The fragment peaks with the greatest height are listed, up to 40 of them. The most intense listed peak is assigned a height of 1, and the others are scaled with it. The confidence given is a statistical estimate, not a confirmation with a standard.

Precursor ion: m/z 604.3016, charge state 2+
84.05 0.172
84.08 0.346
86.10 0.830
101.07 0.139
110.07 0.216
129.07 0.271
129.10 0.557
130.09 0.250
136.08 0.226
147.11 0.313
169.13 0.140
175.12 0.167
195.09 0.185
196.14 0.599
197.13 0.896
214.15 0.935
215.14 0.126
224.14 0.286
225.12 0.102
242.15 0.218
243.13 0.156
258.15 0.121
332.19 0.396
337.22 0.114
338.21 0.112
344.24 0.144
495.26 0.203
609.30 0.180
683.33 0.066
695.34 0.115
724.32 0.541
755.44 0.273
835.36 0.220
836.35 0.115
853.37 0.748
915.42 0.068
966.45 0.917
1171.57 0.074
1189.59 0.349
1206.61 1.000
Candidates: {"QILEDNYGQK": "99%"}
Modifications: none | Chemical formula: C52H82N14O19 | Precursor mass error: +0.5 ppm | Matched intensity: 66% | Bond coverage: 7 of 9 | Neutral mass: 1206.589 Da | Order not fixed by the main ion series: Q1-I2, G8-Q9
Explained peaks: 147.11 y1, 332.19 y3, 495.26 y4, 609.30 y5, 724.32 y6, 853.37 y7, 966.45 y8, 242.15 b2, 129.10 y1-H2O, 130.09 y1-NH3, 258.15 y2-NH3, 835.36 y7-H2O, 836.35 y7-NH3, 224.14 b2-H2O, 225.12 b2-NH3, 337.22 b3-H2O, 338.21 b3-NH3, 695.34 b6-H2O, 915.42 b8-H2O, 101.07 a1, 214.15 a2, 215.14 int LE-CO, 243.13 int LE, 84.05 Imm-E-H2O, 84.08 Imm-K-NH3, 86.10 Imm-L/I, 136.08 Imm-Y

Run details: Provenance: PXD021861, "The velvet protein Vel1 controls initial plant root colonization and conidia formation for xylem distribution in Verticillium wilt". The sample comes from Verticillium dahliae JR2. Sample conditions: strain: JR2; material: mycelium; medium: potato dextrose medium; time: 72 h growth; extract: GFP-Trap affinity pull-down. The enzyme used for digestion was trypsin. Spectra from Q Exactive HF. Fragment m/z values are singly charged equivalents where a charge could be assigned, and as recorded otherwise.